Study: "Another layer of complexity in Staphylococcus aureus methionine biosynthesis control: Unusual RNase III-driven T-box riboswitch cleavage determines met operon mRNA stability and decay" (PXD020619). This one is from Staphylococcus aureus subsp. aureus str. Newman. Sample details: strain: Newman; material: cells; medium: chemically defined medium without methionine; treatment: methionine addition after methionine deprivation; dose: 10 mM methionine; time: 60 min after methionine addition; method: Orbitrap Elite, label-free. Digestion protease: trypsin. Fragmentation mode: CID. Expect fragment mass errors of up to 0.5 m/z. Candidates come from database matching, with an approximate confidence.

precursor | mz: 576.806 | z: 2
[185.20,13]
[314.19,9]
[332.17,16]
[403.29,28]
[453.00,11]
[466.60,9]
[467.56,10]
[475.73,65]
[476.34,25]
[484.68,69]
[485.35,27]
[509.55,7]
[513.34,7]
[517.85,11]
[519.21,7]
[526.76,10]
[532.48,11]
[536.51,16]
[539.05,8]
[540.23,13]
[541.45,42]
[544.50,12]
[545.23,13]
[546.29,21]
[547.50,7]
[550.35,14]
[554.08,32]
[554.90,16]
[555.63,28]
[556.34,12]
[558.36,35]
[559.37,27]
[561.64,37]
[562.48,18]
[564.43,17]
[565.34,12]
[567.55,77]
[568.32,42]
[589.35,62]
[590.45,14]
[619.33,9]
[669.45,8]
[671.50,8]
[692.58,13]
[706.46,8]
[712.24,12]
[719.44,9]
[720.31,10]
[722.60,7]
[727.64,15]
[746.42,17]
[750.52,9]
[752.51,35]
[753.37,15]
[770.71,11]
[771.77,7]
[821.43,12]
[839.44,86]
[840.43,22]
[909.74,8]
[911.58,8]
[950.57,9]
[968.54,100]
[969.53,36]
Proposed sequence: AIESYWAK[+57.0215]K (more likely than not); else AIESYWAKK[+57.0215] (less likely)
These differ only in where the modification sits.
Precursor neutral mass: 1151.597 Da
Explained peaks (top candidate):
332.17	y2
403.29	y3
589.35	y4
752.51	y5
839.44	y6
968.54	y7
484.68	y7++
541.45	y8++
185.20	b2
314.19	b3
564.43	b5
750.52	b6
821.43	b7
546.29	b5-H2O
567.55	p-H2O++
590.45	y4 isotope
753.37	y5 isotope
840.43	y6 isotope
969.53	y7 isotope